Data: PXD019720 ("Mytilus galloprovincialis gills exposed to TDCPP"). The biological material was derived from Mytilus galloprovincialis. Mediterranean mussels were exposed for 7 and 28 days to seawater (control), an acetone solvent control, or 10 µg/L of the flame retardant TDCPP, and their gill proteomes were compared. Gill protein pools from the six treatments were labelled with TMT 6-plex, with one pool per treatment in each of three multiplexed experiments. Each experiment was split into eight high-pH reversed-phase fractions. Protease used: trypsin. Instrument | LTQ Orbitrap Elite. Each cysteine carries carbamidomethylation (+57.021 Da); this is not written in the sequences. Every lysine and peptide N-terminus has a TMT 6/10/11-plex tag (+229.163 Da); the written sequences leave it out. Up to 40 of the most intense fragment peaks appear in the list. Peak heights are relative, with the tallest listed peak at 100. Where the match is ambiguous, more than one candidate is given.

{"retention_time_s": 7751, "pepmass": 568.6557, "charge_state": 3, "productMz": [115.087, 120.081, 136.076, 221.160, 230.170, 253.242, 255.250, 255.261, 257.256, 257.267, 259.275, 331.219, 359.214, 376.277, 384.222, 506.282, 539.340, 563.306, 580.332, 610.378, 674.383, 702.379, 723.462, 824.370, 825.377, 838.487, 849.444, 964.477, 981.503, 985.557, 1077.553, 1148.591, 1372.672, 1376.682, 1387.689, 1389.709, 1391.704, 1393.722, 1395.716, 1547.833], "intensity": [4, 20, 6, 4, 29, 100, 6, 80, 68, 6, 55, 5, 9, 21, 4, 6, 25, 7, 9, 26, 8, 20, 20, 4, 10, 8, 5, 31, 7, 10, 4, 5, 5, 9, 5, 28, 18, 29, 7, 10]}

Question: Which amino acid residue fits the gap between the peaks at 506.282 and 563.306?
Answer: Observed difference: 57.024. Matching residue: glycine (G). Residue mass: 57.021.

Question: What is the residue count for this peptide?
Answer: Its length is 10 residues.

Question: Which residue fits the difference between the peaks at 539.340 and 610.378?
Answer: The distance between the peaks is 71.038, which fits the residue mass of alanine (A), 71.037.

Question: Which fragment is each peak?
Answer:
120.08 imm F
136.08 imm Y
230.17 intact tag
331.22 a1
359.21 b1
376.28 y1
506.28 b2
539.34 y2
563.31 b3
610.38 y3
702.38 b4-NH3
723.46 y4
838.49 y5
849.44 b5-NH3
964.48 b6-NH3
981.50 b6
985.56 y6
1077.55 b7-NH3
1148.59 b8-NH3

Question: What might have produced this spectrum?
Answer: EFGRFDLAYK - 0.99

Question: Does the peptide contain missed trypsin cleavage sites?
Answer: n = 1; after R4.

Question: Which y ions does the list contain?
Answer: y1, y2, y3, y4, y5 and y6.

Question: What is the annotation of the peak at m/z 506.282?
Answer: That peak, m/z 506.282, is b2: the first 2 residues (EF), charge 1+.

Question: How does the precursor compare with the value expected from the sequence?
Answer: Since the calculated m/z is 568.6556, the error works out to +0.3 ppm.